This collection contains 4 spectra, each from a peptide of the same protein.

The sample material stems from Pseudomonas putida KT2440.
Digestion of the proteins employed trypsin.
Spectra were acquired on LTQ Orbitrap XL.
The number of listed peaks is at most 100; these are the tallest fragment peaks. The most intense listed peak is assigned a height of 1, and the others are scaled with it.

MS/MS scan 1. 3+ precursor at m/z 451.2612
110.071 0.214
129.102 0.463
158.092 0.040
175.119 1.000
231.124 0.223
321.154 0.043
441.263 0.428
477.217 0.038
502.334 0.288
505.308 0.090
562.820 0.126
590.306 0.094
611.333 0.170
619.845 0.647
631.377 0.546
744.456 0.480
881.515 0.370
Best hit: INDKHIETILR
Reliability: 0.99
Fragment assignments: 110.071 [Imm-H] | 158.092 [y1-NH3] | 175.119 [y1] | 441.263 [y7++] | 502.334 [y4] | 505.308 [y8++] | 562.820 [y9++] | 590.306 [b5-H2O] | 611.333 [y10-NH3++] | 619.845 [y10++] | 631.377 [y5] | 744.456 [y6] | 881.515 [y7]

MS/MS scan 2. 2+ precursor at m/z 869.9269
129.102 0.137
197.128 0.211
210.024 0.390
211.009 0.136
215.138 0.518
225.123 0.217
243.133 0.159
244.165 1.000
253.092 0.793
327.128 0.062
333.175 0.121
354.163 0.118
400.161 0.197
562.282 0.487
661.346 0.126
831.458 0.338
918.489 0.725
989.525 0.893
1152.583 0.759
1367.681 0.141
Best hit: EIESQYASGLVTQGEK
Reliability: 0.99
Fragment assignments: 129.102 [y1-H2O] | 215.138 [a2] | 225.123 [b2-H2O] | 243.133 [b2] | 333.175 [y3] | 354.163 [b3-H2O] | 562.282 [y5] | 661.346 [y6] | 831.458 [y8] | 918.489 [y9] | 989.525 [y10] | 1152.583 [y11] | 1367.681 [y13]

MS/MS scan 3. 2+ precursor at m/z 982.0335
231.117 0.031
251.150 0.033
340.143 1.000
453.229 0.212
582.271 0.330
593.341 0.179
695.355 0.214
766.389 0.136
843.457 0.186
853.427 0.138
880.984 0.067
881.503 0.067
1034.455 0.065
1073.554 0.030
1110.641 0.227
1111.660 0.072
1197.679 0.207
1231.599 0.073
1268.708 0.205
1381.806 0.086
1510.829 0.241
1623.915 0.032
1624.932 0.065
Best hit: MAHIELASPVAHIWFLK
Reliability: 0.99
Fragment assignments: 251.150 [int. HI] | 340.143 [b3] | 453.229 [b4] | 582.271 [b5] | 593.341 [y4] | 695.355 [b6] | 766.389 [b7] | 853.427 [b8] | 880.984 [y15++] | 1110.641 [y9] | 1197.679 [y10] | 1268.708 [y11] | 1381.806 [y12] | 1510.829 [y13] | 1623.915 [y14]

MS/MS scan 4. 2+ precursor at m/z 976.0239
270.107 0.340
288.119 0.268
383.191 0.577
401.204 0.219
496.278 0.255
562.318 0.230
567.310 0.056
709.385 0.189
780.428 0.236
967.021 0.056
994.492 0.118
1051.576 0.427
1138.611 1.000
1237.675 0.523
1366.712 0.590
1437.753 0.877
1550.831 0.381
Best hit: EASILAEVSGTIAFGKETK
Reliability: 0.99
Fragment assignments: 270.107 [b3-H2O] | 288.119 [b3] | 383.191 [b4-H2O] | 401.204 [b4] | 496.278 [b5-H2O] | 562.318 [y5] | 567.310 [b6-H2O] | 709.385 [y6] | 780.428 [y7] | 967.021 [prec-H2O++] | 1051.576 [y10] | 1138.611 [y11] | 1237.675 [y12] | 1366.712 [y13] | 1437.753 [y14] | 1550.831 [y15]

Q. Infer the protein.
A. DNA-directed RNA polymerase subunit beta' (rpoC, Q88QP1).

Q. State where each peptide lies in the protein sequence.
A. MAHIELASPVAHIWFLK (102-118), EIESQYASGLVTQGEK (663-678), EASILAEVSGTIAFGKETK (1152-1170), INDKHIETILR (1248-1258).

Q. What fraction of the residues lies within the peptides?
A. Coverage: 63 of 1399 residues, 5%.